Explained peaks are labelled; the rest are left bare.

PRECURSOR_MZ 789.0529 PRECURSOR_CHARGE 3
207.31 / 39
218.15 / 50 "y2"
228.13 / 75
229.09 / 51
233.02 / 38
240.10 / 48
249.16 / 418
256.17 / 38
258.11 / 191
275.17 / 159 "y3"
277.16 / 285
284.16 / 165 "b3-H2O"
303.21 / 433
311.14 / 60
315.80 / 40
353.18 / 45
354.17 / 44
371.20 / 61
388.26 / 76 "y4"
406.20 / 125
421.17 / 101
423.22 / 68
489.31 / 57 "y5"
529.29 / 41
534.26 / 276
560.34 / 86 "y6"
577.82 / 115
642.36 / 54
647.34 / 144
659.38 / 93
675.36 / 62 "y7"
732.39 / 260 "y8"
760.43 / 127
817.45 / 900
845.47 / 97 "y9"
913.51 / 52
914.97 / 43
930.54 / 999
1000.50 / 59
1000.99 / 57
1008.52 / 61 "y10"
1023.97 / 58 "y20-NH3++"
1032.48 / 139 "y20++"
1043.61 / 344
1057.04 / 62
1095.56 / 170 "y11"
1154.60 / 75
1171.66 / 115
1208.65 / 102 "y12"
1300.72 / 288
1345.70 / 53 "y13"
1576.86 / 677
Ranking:
#1 STIGNNTNM(ox)AHLSYIGDATLGAK 99%
Modified residues: oxidation on M9 | Molecular formula: C99H161N29O36S | Theoretical neutral mass: 2364.1380 Da | Mass error: -0.5 ppm | Matched intensity: 19% | Cleavages seen: 13 of 22 | Precursor neutral mass: 2364.137 Da | Residues the ladder does not order: S1-I3, G4-A10, A22-K23

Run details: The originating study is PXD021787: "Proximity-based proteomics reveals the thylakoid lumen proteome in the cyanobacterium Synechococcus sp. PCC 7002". The study's record names Synechococcus sp. and Picosynechococcus sp. PCC 7002. Experimental condition: strain: PCC 7002; material: cells; medium: A+ medium, 37 °C, continuous light; treatment: biotin-phenol 2.5 mM 30 min then H2O2 10 mM 1 min (APEX2 labelling); extract: streptavidin enrichment of biotinylated proteins, on-bead trypsin digest. Protease for the digest: trypsin. What were the spectra measured on? Q Exactive HF-X. The peak lists were processed by MaxQuant, which moves fragments of known charge to their 1+ m/z.